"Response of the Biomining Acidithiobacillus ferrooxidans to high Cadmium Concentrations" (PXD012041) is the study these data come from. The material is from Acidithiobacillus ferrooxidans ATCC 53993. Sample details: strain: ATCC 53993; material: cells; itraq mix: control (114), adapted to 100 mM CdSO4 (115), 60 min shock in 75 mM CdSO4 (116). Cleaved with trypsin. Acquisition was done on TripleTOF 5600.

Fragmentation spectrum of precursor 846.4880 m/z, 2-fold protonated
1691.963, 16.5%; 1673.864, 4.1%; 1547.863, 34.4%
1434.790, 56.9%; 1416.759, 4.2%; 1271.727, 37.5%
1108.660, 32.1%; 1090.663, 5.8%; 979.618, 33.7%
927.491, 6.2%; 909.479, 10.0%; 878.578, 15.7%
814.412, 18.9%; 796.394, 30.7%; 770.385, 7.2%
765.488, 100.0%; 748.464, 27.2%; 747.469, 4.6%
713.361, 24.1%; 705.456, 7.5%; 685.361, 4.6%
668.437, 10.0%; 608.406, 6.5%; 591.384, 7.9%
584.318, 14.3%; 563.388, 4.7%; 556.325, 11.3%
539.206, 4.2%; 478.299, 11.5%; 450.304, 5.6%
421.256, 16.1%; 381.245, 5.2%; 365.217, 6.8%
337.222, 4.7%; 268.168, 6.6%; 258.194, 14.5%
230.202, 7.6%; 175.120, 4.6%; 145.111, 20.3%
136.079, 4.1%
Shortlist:
  [iTRAQ4plex]-IYYETIPPGLLIR [favoured, 70%]
  [iTRAQ4plex]-IYYETLPPGILIR [outside chance, 30%]
Measured neutral mass: 1690.961 Da
What each peak is, assuming the first: 175.120 [y1], 230.202 [a1], 258.194 [b1], 365.217 [IPPG internal], 381.245 [PGLL internal], 421.256 [b2], 478.299 [PPGLL internal], 556.325 [a3], 584.318 [b3], 591.384 [PPGLLI internal], 668.437 [y6], 685.361 [a4], 713.361 [b4], 748.464 [y7-NH3], 765.488 [y7], 796.394 [b5-H2O], 814.412 [b5], 878.578 [y8], 909.479 [b6-H2O], 927.491 [b6], 979.618 [y9], 1090.663 [y10-H2O], 1108.660 [y10], 1271.727 [y11], 1434.790 [y12]